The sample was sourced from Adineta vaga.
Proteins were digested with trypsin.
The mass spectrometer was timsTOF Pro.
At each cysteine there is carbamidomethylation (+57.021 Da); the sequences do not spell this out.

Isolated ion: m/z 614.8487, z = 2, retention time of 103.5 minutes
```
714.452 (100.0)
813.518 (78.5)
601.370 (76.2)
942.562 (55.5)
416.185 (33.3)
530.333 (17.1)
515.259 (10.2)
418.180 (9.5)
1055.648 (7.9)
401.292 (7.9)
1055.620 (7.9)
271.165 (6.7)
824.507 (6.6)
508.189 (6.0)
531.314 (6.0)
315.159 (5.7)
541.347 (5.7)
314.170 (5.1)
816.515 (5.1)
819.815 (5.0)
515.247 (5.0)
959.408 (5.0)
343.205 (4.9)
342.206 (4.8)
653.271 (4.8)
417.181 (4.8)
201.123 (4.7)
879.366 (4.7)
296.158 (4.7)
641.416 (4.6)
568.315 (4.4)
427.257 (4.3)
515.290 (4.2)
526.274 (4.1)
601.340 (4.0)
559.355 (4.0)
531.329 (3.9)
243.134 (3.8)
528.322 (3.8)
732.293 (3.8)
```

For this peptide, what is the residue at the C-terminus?
R, arginine.

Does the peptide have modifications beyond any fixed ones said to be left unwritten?
Yes; acetylation on the N-terminus.

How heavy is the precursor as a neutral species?
In daltons, 1227.683, from (m/z − 1.00728) × 2.

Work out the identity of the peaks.
- 401.292: y3
- 530.333: y4
- 601.370: y5
- 714.452: y6
- 813.518: y7
- 942.562: y8
- 1055.648: y9
- 528.322: y9²⁺
- 416.185: b3
- 515.259: b4
- 243.134: internal-IE
- 296.158: internal-IAE-H2O
- 314.170: internal-IAE
- 427.257: internal-IAEI

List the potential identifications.
(+42.01)-MIEVIAEILR
Estimated confidence: near certain

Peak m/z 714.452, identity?
m/z 714.452 is y6: the last 6 residues (IAEILR), charge 1+.

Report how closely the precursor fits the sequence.
The m/z calculates to 614.8521, so the error is -5.6 ppm.

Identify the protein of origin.
Ubiquitin-protein ligase E3C (EDS130_LOCUS7683, A0A813X186, Adineta ricciae), residues 1 to 10; it is shared, with other genes numbering 9.